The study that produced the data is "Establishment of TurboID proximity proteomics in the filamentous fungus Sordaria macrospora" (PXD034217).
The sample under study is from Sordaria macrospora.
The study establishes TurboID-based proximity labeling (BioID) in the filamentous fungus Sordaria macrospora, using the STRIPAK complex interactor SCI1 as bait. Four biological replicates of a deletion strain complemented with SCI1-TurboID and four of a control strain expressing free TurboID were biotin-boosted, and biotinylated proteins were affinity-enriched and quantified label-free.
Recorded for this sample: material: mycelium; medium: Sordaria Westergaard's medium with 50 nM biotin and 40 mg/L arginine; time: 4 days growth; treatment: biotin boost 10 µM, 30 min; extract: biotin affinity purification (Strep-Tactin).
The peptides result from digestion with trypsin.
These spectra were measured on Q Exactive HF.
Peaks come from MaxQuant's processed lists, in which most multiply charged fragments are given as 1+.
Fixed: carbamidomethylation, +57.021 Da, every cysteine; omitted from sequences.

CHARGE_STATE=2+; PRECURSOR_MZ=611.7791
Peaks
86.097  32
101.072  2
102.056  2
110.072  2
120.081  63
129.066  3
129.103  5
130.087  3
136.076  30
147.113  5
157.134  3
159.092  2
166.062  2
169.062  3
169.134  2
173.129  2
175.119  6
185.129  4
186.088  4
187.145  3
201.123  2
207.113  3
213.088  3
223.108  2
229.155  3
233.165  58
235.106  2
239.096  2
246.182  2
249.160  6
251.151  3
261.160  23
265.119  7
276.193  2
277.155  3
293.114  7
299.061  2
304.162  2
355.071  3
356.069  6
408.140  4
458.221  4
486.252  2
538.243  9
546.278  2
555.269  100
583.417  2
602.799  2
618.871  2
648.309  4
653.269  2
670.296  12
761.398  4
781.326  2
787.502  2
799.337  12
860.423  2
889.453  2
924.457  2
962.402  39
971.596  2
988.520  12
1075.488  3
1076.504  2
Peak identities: {"175.119": "y1 +R", "458.221": "y3 +WD(-18.01)", "555.269": "y4 +P", "670.296": "y5 +D", "799.337": "y6 +E", "962.402": "y7 +Y", "1075.488": "y8 +L", "538.243": "y8^2", "261.160": "b2 +FL", "653.269": "y5-NH3", "781.326": "y6-H2O", "233.165": "a2", "213.088": "DP internal", "249.160": "LY-CO internal", "265.119": "YE-CO internal", "277.155": "LY internal", "293.114": "YE internal", "408.140": "YED internal", "86.097": "imm. L/I", "102.056": "imm. E", "120.081": "imm. F", "136.076": "imm. Y", "159.092": "imm. W"}
Peptide call: FLYEDPWD(-18.01)R (confidence 85%)
Modified residues: dehydration on D8
Calculated monoisotopic mass: 1221.5455 Da
Precursor mass error: -1.5 ppm
Cleavages seen: 7 of 8
Source protein: Pyruvate carboxylase (SMACR_05967, A0A8S8ZUM7)
Protein's organism: Sordaria macrospora
Precursor neutral mass: 1221.544 Da
Order not fixed by the main ion series: W7-D8